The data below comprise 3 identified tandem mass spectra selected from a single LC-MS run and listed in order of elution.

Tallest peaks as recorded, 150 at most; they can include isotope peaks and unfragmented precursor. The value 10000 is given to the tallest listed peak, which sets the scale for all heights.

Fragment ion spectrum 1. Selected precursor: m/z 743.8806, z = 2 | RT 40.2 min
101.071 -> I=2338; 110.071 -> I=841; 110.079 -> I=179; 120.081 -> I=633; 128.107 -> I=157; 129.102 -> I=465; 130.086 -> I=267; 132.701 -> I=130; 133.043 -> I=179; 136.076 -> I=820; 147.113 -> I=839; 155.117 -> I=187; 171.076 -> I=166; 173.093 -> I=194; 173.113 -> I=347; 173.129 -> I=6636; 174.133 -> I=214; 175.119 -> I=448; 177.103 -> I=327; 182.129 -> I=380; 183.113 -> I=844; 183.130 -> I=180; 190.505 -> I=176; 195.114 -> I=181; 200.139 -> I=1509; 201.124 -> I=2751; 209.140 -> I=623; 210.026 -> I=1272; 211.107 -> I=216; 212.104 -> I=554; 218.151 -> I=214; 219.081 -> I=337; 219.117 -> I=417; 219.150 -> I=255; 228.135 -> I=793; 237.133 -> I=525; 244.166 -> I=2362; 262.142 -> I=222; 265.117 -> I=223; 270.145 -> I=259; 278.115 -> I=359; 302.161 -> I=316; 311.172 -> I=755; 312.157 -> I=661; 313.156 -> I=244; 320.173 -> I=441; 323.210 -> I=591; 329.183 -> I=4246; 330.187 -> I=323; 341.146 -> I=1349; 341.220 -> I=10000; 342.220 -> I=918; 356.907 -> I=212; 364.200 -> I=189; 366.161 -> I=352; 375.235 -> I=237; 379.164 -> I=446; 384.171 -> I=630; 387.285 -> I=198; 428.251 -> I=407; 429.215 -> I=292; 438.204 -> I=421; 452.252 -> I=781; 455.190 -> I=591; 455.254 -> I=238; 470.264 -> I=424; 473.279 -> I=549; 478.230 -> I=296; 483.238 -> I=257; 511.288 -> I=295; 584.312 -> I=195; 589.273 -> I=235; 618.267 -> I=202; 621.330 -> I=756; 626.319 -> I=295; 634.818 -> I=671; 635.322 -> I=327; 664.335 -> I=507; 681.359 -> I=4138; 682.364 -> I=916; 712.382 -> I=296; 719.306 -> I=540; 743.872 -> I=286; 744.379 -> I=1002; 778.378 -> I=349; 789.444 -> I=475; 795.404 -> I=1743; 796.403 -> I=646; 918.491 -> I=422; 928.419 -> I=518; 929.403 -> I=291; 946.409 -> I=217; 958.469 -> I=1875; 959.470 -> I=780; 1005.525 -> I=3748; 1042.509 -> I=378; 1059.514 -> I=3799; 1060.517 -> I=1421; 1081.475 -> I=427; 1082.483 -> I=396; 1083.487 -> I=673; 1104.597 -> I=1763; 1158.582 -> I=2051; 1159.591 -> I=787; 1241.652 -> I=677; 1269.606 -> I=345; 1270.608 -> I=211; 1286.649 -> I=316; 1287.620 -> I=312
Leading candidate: SIQVTYNPNEPPK
How sure: confident
Modified residues: none
Cleavages seen: 11 of 12
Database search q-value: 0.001
Order not fixed by the main ion series: S1-I2
Annotated peaks: y3 = 341.220; a2 = 173.129; b3 = 329.183; y6 = 681.359; y9 = 1059.514; b2 = 201.124; y2 = 244.166; Imm-Q = 101.071; y10 = 1158.582; y8 = 958.469; y7 = 795.404; internal QV-CO = 200.139; y9 M+1 = 1060.517; internal PNE = 341.146; y3 M+1 = 342.220; y6 M+1 = 682.364; b2-H2O = 183.113; y1 = 147.113; Imm-Y = 136.076; internal QV = 228.135; y10 M+1 = 1159.591; y4-H2O = 452.252; y8 M+1 = 959.470; b3-H2O = 311.172; y11-H2O^2+ = 634.818; b3-NH3 = 312.157; y7 M+1 = 796.403; internal NPNE = 455.190; y3-H2O = 323.210; internal NP = 212.104; y6-NH3 = 664.335; y1-H2O = 129.102; internal TYN = 379.164; y4 = 470.264; b4 = 428.251; internal YN = 278.115; y7-NH3 = 778.378; y11-NH3 = 1269.606; y11-H2O^2+ M+1 = 635.322; b3 M+1 = 330.187; y11 = 1286.649; internal VTYN = 478.230; b5-H2O = 511.288; y1-NH3 = 130.086; internal TY = 265.117; a2 M+1 = 174.133; y11-NH3 M+1 = 1270.608; y5 = 584.312; internal PP = 195.114

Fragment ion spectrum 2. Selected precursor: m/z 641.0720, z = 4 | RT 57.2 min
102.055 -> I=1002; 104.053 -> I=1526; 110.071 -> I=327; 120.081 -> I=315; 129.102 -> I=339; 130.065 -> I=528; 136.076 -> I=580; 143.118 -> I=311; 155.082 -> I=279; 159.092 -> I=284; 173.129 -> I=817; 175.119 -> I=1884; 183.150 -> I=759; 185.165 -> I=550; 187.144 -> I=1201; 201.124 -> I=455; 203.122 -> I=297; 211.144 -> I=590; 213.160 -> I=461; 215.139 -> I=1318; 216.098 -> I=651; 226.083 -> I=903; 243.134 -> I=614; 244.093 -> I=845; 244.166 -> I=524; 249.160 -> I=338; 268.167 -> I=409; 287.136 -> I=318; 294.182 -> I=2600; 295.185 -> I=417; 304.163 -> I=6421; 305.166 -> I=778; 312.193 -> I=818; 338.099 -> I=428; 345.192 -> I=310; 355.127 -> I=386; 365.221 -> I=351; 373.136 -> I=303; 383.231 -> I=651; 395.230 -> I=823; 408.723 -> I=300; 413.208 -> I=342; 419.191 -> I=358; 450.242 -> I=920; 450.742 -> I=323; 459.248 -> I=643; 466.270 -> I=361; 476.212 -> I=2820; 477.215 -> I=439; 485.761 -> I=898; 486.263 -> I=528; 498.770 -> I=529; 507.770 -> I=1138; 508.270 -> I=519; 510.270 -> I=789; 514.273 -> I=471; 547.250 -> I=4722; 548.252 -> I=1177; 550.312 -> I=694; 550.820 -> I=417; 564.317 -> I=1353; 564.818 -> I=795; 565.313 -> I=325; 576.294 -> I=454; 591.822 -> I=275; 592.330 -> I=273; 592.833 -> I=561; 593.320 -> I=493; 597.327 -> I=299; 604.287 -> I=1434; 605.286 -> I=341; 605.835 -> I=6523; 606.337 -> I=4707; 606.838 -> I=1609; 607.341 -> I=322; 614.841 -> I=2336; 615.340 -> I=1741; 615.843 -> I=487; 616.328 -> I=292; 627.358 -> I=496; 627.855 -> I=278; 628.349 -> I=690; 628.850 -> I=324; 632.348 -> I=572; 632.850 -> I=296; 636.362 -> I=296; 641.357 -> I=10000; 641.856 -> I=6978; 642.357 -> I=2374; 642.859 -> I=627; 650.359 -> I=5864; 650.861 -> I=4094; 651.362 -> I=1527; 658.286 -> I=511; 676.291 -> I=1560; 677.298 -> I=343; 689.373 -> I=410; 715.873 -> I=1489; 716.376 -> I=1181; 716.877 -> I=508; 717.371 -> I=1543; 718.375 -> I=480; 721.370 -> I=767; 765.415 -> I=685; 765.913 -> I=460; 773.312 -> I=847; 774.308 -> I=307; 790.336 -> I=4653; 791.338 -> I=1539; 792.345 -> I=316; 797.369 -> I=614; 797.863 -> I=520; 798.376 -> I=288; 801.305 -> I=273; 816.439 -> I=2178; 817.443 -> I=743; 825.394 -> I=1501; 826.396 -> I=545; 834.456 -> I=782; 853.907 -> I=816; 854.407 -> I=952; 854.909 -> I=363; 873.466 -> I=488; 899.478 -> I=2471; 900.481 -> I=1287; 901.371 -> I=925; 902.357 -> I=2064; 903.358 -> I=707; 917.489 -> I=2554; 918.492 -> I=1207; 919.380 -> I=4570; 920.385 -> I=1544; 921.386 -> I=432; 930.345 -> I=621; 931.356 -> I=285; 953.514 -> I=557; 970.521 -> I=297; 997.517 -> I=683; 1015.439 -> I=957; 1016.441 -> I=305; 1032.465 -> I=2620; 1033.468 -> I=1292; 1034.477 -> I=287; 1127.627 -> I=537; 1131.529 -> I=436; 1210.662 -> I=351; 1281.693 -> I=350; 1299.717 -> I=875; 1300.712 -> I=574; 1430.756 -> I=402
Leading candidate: SLEHHIVTPLTAMVIENEAGDER
How sure: confident
Modified residues: none
Cleavages seen: 19 of 22
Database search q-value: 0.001
Order not fixed by the main ion series: S1-L2, E3-H5
Annotated peaks: b11-H2O^2+ = 605.835; y2 = 304.163; b12^2+ = 650.359; y5 = 547.250; b11-H2O^2+ M+1 = 606.337; y7 = 790.336; y8 = 919.380; b12^2+ M+1 = 650.861; y4 = 476.212; y9 = 1032.465; internal TPL-H2O = 294.182; b8 = 917.489; b8-H2O = 899.478; b11^2+ = 614.841; b7 = 816.439; y8-NH3 = 902.357; y1 = 175.119; b11^2+ M+1 = 615.340; b11-H2O^2+ M+2 = 606.838; y6 = 676.291; y8 M+1 = 920.385; b6 = 717.371; y7 M+1 = 791.338; b12^2+ M+2 = 651.362; Imm-M = 104.053; b5 = 604.287; b10^2+ = 564.317; internal LT = 215.139; y9 M+1 = 1033.468; b8-H2O M+1 = 900.481; b8 M+1 = 918.492; internal LT-CO = 187.144; y5 M+1 = 548.252; b9^2+ = 507.770; Imm-E = 102.055; y9-NH3 = 1015.439; y8-H2O = 901.371; b8-H2O^2+ = 450.242; internal EN-H2O = 226.083; b12 = 1299.717; y7-NH3 = 773.312; internal EN = 244.093; internal TPL = 312.193; a2 = 173.129; b10^2+ M+1 = 564.818; y2 M+1 = 305.166; internal PL-CO = 183.150; b7 M+1 = 817.443; y8-NH3 M+1 = 903.358; b14^2+ = 765.415; internal EN-CO = 216.098; internal PLTA = 383.231; b8^2+ = 459.248; internal LE = 243.134; internal PL = 211.144; b12 M+1 = 1300.712; internal IV-CO = 185.165; b10 = 1127.627; b9-H2O^2+ = 498.770; b9^2+ M+1 = 508.270; y6-H2O = 658.286; b11^2+ M+2 = 615.843; b6 M+1 = 718.375; internal PLTAM = 514.273; internal IV = 213.160; b14^2+ M+1 = 765.913; b2 = 201.124; a5 = 576.294; y4 M+1 = 477.215; y10 = 1131.529; y8 M+2 = 921.386; internal TPL-H2O M+1 = 295.185; a6 = 689.373; b13 = 1430.756; internal ENE-H2O = 355.127; y3 = 419.191; b11-H2O = 1210.662; b12-H2O = 1281.693; y6 M+1 = 677.298; b5 M+1 = 605.286; Imm-H = 110.071; b8-H2O^2+ M+1 = 450.742; b11-H2O^2+ M+3 = 607.341; y2-NH3 = 287.136; y7 M+2 = 792.345; y7-NH3 M+1 = 774.308; y9-NH3 M+1 = 1016.441; internal ENE = 373.136; b7^2+ = 408.723; y9 M+2 = 1034.477

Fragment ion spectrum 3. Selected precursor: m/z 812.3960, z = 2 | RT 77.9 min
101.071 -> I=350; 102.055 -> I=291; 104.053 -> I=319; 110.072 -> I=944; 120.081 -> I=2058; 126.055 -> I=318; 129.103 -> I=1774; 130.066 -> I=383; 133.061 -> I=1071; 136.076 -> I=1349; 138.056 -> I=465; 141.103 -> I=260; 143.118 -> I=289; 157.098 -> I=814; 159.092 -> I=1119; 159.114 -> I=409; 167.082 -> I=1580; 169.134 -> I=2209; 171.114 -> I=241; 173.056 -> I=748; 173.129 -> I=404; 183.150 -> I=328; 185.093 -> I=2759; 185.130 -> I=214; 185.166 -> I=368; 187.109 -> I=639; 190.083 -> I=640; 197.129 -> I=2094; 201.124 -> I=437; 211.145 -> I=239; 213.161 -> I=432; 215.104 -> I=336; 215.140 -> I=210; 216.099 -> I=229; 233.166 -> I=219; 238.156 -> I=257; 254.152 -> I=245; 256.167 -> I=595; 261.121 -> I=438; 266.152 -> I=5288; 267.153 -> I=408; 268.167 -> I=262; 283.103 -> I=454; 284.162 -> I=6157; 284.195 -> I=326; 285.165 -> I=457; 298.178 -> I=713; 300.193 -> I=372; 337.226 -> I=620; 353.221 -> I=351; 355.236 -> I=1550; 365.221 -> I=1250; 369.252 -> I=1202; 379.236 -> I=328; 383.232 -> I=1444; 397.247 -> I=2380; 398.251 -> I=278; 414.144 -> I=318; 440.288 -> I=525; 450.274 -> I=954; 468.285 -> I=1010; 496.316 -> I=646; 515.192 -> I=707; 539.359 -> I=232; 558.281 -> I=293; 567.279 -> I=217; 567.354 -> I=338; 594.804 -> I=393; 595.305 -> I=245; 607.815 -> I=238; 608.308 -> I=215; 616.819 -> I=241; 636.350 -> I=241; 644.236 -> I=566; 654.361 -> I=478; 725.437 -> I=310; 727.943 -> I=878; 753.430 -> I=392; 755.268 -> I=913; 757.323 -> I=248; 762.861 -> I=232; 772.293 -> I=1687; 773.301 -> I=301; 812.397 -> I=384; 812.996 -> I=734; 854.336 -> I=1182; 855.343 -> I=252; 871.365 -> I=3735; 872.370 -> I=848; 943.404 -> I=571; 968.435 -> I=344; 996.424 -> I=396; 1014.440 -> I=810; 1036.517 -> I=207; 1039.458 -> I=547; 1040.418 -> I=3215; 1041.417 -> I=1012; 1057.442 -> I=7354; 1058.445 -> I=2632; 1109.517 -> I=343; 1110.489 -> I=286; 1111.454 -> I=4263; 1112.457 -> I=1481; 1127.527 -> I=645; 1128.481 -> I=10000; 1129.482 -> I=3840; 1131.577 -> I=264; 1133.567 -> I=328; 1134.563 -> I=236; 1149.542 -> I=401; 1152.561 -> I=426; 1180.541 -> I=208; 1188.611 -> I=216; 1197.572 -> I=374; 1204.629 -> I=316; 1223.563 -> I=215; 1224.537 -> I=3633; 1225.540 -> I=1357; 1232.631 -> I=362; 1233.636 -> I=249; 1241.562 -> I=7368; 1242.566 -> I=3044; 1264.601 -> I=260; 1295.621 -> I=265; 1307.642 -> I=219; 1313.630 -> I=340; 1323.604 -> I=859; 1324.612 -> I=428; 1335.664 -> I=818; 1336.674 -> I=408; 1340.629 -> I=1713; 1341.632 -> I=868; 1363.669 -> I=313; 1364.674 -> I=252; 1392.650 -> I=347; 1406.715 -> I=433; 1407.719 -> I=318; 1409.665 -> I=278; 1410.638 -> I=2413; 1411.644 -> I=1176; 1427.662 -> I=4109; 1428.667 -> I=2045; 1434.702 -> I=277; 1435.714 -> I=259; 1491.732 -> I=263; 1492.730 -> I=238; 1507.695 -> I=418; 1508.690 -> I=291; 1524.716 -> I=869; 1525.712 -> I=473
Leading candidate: VPSVLAWVQETMAGN and a sodium ion in place of a proton (+21.982 Da), position not fixed by the fragments
How sure: probable
Annotated peaks: y10 = 1128.481; y11 = 1241.562; y9 = 1057.442; b3 = 284.162; b3-H2O = 266.152; y10-NH3 = 1111.454; y13 = 1427.662; y10 M+1 = 1129.482; y8 = 871.365; y11-NH3 = 1224.537; y9-NH3 = 1040.418; y11 M+1 = 1242.566; internal PS = 185.093; y9 M+1 = 1058.445; y13-NH3 = 1410.638; internal PSVL = 397.247; a2 = 169.134; b2 = 197.129; y13 M+1 = 1428.667; y12 = 1340.629; y7 = 772.293; internal PS-H2O = 167.082; a4 = 355.236; y10-NH3 M+1 = 1112.457; b4 = 383.232; y11-NH3 M+1 = 1225.540; b4-H2O = 365.221; y8-NH3 = 854.336; y13-NH3 M+1 = 1411.644; Imm-W = 159.092; y1 = 133.061; y9-NH3 M+1 = 1041.417; internal PSVLA = 468.285; y7-NH3 = 755.268; y14 = 1524.716; y12 M+1 = 1341.632; y12-NH3 = 1323.604; y8 M+1 = 872.370; internal PS-CO = 157.098; y2-NH3 = 173.056; b5 = 496.316; y2 = 190.083; internal SV = 187.109; a3 = 256.167; y6 = 644.236; internal PSVLAW = 654.361; y14 M+1 = 1525.712; b3 M+1 = 285.165; y3 = 261.121; a13 = 1406.715; internal VL = 213.161; y12-NH3 M+1 = 1324.612; y14-NH3 = 1507.695; internal SV-CO = 159.114; b3-H2O M+1 = 267.153; b7 = 753.430; prec^2+ = 812.397; internal SVL = 300.193; internal VL-CO = 185.166; b11 = 1232.631; Imm-Q = 101.071; b6 = 567.354; internal VLA = 284.195; Imm-M = 104.053; a13 M+1 = 1407.719; b12 = 1363.669; a7 = 725.437; y7 M+1 = 773.301; y14-NH3 M+1 = 1508.690; internal PSVL M+1 = 398.251; y13-H2O = 1409.665; b13 = 1434.702; b10 = 1131.577; b14 = 1491.732; b13 M+1 = 1435.714; y8-NH3 M+1 = 855.343; b12 M+1 = 1364.674; b11 M+1 = 1233.636; b14 M+1 = 1492.730; a6 = 539.359; y11-H2O = 1223.563; internal LA = 185.130

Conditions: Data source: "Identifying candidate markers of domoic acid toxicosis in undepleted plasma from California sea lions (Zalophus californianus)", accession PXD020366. Sample from Zalophus californianus. Recorded for this sample: material: plasma, undepleted. Proteins were digested with trypsin. Instrument | Orbitrap Fusion Lumos.